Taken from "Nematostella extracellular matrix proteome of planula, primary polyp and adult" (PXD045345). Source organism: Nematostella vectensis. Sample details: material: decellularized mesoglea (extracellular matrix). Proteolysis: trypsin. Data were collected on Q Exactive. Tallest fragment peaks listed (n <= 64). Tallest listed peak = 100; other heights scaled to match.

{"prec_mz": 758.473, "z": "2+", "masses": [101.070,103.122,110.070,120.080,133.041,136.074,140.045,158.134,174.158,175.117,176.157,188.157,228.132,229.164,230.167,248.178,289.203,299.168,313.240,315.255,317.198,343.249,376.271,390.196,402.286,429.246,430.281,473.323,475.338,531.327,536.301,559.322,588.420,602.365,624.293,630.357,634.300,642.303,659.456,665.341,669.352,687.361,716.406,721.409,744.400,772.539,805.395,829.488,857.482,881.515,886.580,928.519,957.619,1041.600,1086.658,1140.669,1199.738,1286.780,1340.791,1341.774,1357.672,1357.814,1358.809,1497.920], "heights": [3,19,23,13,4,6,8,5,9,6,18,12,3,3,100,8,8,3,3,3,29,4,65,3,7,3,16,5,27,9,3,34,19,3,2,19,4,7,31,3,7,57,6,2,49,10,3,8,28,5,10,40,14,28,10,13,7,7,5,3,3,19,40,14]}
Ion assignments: y1+ 376.271 | y2+ 475.338 | y3+ 588.420 | y4+ 659.456 | y5+ 772.539 | y6+ 886.580 | y7+ 957.619 | y8+ 1086.658 | y9+ 1199.738 | b1+ 317.198 | b2+ 430.281 | b3+ 559.322 | b4+ 630.357 | b5+ 744.400 | b6+ 857.482 | b7+ 928.519 | b8+ 1041.600 | b9+ 1140.669 | a1+ 289.203 | a2+ 402.286 | a3+ 531.327 | a4+ 602.365 | a5+ 716.406 | a6+ 829.488 | internal-NI 228.132 | internal-ANI 299.168 | cleaved tag 230.167
Plausible peptides:
1) (tmt)-SLEANIALVK(tmt) [0.99]
Modifications: a TMT 6/10/11-plex tag on the N-terminus and a TMT 6/10/11-plex tag on K10; Molecular formula: C63[13C]8H124N14[15N]2O19; Cleavages seen: 9 of 9; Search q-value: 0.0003; From protein: Carbohydrate kinase PfkB domain-containing protein (NEMVEDRAFT_v1g192278, A7SQ37); Precursor neutral mass: 1514.931 Da